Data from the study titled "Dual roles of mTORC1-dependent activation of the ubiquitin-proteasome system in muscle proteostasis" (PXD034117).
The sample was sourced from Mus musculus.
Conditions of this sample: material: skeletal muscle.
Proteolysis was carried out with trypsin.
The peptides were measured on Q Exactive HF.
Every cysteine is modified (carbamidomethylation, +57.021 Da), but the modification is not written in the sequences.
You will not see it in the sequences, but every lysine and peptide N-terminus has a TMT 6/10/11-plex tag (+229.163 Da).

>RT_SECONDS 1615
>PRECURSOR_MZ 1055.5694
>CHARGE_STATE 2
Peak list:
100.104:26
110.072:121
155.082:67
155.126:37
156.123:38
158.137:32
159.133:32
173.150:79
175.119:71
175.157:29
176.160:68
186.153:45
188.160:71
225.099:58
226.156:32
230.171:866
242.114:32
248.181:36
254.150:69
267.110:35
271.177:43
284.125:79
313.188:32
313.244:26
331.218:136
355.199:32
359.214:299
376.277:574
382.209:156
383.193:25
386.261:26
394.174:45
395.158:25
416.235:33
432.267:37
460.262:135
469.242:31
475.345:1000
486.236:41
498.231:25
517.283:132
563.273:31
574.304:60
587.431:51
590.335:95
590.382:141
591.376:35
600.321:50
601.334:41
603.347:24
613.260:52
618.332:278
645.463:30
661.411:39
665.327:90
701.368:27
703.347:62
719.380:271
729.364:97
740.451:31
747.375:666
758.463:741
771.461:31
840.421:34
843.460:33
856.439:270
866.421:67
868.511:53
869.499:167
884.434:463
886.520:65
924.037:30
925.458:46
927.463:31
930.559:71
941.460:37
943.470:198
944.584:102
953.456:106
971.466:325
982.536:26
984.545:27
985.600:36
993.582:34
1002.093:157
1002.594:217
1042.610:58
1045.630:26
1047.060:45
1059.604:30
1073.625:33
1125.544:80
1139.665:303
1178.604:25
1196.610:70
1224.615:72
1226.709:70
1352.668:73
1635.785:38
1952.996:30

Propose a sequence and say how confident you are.
ETGTEHSPGVQPADVK
Confidence: almost certain

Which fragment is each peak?
110.072 immonium H, 155.082 internal-PG, 225.099 internal-HS, 230.171 whole tag, 242.114 internal-SPG, 254.150 internal-PGV, 267.110 internal-EH, 284.125 internal-PAD, 331.218 a1, 359.214 b1, 376.277 y1, 382.209 internal-PGVQ, 383.193 internal-PADV, 432.267 a2, 460.262 b2, 475.345 y2, 517.283 b3, 563.273 b9²⁺, 590.335 a4, 600.321 b4-H2O, 618.332 b4, 661.411 y4, 719.380 a5, 729.364 b5-H2O, 740.451 y5-H2O, 747.375 b5, 758.463 y5, 856.439 a6, 866.421 b6-H2O, 868.511 y6-H2O, 869.499 y6-NH3, 884.434 b6, 886.520 y6, 943.470 a7, 953.456 b7-H2O, 971.466 b7, 1042.610 y8, 1047.060 p-NH3²⁺, 1125.544 b9, 1139.665 y9, 1196.610 a10, 1224.615 b10, 1226.709 y10, 1352.668 b11, 1635.785 b14

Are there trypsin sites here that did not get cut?
There are none.

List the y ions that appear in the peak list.
y1, y2, y4, y5, y6, y8, y9 and y10.